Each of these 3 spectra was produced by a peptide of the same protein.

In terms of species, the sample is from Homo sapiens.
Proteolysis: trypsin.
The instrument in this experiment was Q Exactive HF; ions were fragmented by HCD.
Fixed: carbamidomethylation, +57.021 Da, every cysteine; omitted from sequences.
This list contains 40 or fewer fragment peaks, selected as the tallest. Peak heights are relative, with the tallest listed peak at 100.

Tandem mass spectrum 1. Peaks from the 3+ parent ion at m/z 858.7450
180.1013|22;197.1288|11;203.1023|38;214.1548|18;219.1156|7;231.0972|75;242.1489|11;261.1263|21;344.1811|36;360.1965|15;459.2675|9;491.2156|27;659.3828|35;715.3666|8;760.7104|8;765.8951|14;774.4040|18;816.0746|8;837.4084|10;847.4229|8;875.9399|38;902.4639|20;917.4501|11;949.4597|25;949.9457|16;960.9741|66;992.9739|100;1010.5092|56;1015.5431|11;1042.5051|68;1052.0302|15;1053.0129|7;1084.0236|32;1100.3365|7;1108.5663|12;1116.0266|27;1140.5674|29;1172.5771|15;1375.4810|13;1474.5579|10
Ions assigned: 203.1023 -> a2+, 214.1548 -> int IQ-CO, 231.0972 -> b2+, 242.1489 -> int IQ, 261.1263 -> int LM(ox), 344.1811 -> b3+, 360.1965 -> y3+, 459.2675 -> y4+, 491.2156 -> b4+, 659.3828 -> y6+, 715.3666 -> y12++, 765.8951 -> y13++, 774.4040 -> y7+, 837.4084 -> parent-CH4SO+++, 847.4229 -> y14++, 875.9399 -> y15++, 902.4639 -> y8+, 917.4501 -> y16-CH4SO++, 949.4597 -> y16++, 960.9741 -> y17-CH4SO++, 992.9739 -> y17++, 1010.5092 -> y18-CH4SO++, 1015.5431 -> y9+, 1042.5051 -> y18++, 1084.0236 -> y19-CH4SO++, 1116.0266 -> y19++, 1140.5674 -> y20-CH4SO++, 1172.5771 -> y20++
Top candidate: TELM(ox)VSM(ox)GYTREEIQDSLVGQR, 99%

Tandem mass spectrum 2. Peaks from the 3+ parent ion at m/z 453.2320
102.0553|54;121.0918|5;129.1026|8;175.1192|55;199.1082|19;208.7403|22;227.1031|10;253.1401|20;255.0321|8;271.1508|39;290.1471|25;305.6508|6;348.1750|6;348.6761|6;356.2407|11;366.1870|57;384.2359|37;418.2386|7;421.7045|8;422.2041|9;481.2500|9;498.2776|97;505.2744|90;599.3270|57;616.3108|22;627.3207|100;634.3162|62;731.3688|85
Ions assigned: 102.0553 -> immonium E, 175.1192 -> y1+, 199.1082 -> int EP-CO, 227.1031 -> int EP, 253.1401 -> y4++, 271.1508 -> b2+, 290.1471 -> y2+, 305.6508 -> b5-NH3++, 356.2407 -> a3+, 366.1870 -> y6++, 384.2359 -> b3+, 418.2386 -> y3+, 421.7045 -> y7-H2O++, 422.2041 -> y7-H2O++ 13C, 481.2500 -> b4-NH3+, 498.2776 -> b4+, 505.2744 -> y4+, 599.3270 -> a5+, 616.3108 -> y5-H2O+, 627.3207 -> b5+, 634.3162 -> y5+, 731.3688 -> y6+
Top candidate: RNLNEPESKDR, 99%

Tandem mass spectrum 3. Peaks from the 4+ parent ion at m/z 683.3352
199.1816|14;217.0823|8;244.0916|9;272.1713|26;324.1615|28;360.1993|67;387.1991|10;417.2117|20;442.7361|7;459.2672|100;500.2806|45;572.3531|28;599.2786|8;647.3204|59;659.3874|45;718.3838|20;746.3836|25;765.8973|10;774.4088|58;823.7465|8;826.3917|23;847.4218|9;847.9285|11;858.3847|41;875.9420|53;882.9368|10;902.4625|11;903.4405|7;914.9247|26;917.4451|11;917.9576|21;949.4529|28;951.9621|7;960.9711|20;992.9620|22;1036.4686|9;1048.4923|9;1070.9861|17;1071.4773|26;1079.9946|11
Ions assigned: 244.0916 -> int QD, 324.1615 -> b5++, 360.1993 -> y3+, 387.1991 -> b3+, 417.2117 -> b7++, 442.7361 -> y8-H2O++, 459.2672 -> y4+, 500.2806 -> b4+, 572.3531 -> y5+, 647.3204 -> b5+, 659.3874 -> y6+, 746.3836 -> b6+, 765.8973 -> y13++, 774.4088 -> y7+, 847.4218 -> y14++, 847.9285 -> y14++ 13C, 858.3847 -> b14++, 875.9420 -> y15++, 902.4625 -> y8+, 914.9247 -> b15++, 949.4529 -> y16++, 960.9711 -> y17-CH4SO++, 992.9620 -> y17++, 1036.4686 -> b17++, 1070.9861 -> b18-H2O++, 1071.4773 -> b18-NH3++, 1079.9946 -> b18++
Top candidate: RTELM(ox)VSM(ox)GYTREEIQDSLVGQR, 99%

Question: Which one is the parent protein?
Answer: Serine/threonine-protein kinase MARK2 (MARK2, Q7KZI7).

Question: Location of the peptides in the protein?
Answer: RTELMVSMGYTREEIQDSLVGQR (328-350), TELMVSMGYTREEIQDSLVGQR (329-350), RNLNEPESKDR (654-664).

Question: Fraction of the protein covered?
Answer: In residues: 34 of 788, or 4%.